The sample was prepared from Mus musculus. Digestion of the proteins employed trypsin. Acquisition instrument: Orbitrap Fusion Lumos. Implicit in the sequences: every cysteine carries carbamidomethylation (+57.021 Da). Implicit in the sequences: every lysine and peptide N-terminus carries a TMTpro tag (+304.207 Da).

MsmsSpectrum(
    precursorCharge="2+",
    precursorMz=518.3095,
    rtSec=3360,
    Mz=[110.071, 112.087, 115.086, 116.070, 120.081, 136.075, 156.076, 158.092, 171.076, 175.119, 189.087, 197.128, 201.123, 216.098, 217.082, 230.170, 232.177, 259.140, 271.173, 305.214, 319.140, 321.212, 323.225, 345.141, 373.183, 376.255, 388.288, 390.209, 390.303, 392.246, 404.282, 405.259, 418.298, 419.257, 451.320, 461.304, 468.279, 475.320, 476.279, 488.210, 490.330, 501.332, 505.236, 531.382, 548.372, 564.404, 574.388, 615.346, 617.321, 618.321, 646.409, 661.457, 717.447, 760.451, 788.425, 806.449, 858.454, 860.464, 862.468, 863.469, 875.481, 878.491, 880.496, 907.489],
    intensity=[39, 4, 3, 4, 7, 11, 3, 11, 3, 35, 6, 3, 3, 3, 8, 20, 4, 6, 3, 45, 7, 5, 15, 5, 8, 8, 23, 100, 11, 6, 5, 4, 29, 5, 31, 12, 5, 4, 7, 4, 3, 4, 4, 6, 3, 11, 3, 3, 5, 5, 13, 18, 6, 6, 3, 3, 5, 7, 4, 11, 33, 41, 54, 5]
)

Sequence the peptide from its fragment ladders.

Precursor m/z 518.3095 at 2+ works out to 1034.604 Da neutral mass.

Reading the y ions from the C-terminus, with water plus a proton (19.018) as the start:
y1 175.119: +156.101 = R
y(n) 390.209: +215.090 = a mass that would fit N + T, or Q + S
y(n) 505.236: +115.027 = D
y(n) 618.321: +113.085 = L/I
The gap from the last y ion to the whole peptide (MH+) is 417.29, which corresponds to L/I with the terminal +304.21

b ions read from the N-terminal end; the starting point is a proton (1.007):
b1 418.298: +417.291 = L/I with the terminal +304.21
b2 531.382: +113.084 = L/I
b3 646.409: +115.027 = D
b(n) 760.451: +114.042 = perhaps N, or G + G
Mass difference, last b ion to MH+ minus H2O: 257.15 = a mass that would fit R + T

Between the cleavages of b 760.451 and y 175.119, by the precursor mass: 101.05 = T

Result: LLD{114.042}TR, incomplete where a mass is shown. I and L are not distinguished.

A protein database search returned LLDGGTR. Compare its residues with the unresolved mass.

114.042 Da is GG, whose residues add up to 114.043.
The peptide's calculated mass is 1034.604 Da.

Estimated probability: 0.95
Explained peaks:
ion	m/z
y1	175.119
y4	390.209
y5	505.236
y6	618.321
b1	418.298
b2	531.382
b3	646.409
b5	760.451
y1-NH3	158.092
y2-NH3	259.140
y4-NH3	373.183
y5-NH3	488.210
a1	390.303
internal GGT	216.098
imm(R-NH3)	112.087
whole tag	305.214